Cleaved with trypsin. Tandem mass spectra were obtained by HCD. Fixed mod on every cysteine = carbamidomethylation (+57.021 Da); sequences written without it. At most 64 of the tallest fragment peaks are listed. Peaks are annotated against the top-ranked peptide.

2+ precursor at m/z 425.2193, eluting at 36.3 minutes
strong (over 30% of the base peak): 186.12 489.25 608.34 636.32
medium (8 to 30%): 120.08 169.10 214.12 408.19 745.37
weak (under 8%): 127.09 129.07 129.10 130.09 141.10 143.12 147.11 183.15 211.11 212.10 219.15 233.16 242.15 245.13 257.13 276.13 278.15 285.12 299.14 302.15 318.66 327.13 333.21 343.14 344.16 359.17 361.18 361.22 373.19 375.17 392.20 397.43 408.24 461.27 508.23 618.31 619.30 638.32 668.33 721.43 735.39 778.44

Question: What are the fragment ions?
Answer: imm. F = 120.08, y1-H2O = 129.10, y1-NH3 = 130.09, y1 = 147.11, a2 = 186.12, int. PN = 212.10, b2 = 214.12, y4^2+ = 245.13, y2 = 278.15, y5^2+ = 318.66, int. PNM = 343.14, int. FPN = 359.17, y3-NH3 = 375.17, y3 = 392.20, y4 = 489.25, y5 = 636.32, y6 = 735.39

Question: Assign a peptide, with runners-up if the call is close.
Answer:
1. NVFPNMK [99%]

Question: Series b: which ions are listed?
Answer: b2.